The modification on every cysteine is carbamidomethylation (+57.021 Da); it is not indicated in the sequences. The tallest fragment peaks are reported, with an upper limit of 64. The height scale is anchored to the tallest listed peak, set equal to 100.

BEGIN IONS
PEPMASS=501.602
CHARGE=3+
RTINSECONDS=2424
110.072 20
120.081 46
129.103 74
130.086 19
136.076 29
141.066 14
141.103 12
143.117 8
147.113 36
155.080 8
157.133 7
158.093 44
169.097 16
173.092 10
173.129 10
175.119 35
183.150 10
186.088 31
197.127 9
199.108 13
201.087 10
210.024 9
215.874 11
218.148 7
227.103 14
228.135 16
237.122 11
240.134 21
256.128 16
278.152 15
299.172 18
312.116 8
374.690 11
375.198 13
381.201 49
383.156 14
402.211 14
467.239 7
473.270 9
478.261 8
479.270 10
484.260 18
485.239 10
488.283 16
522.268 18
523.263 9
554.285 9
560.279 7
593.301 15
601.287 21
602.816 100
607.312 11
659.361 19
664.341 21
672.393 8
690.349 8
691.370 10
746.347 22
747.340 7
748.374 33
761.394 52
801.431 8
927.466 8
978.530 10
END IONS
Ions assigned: 147.113 y1+, 278.152 y2+, 607.312 y5+, 978.530 y9+, 554.285 y10++, 602.816 y11++, 402.211 y11+++, 659.361 y12++, 186.088 b2+, 299.172 b3+, 129.103 y1-H2O+, 130.086 y1-NH3+, 158.093 a2+
Suggested sequence: NALPEGSKVTEVMK (99%)
Mods: none
Chemical formula: C64H111N17O22S
Calculated mass: 1501.7810 Da
Bond coverage: 7 of 13
Source protein: High mobility group protein (HMG, D8LKV0)
Position in protein: 74-87
Observed mass: 1501.784 Da

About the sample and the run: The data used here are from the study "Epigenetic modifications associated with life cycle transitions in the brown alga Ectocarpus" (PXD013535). The sample derives from Ectocarpus siliculosus. Histones acid-extracted from isolated nuclei, TCA-precipitated, separated on 14% SDS-PAGE; bands excised and digested with trypsin/LysC (or chymotrypsin, ArgC, elastase); nanoLC-MS/MS on Q Exactive HF-X or TripleTOF 6600, Mascot search. Sample conditions: strain: Ec32; material: histones from isolated nuclei; extract: acid-extracted histones, SDS-PAGE gel band, protease digest. Digestion was done with trypsin. Run on Q Exactive HF-X, fragmented with HCD.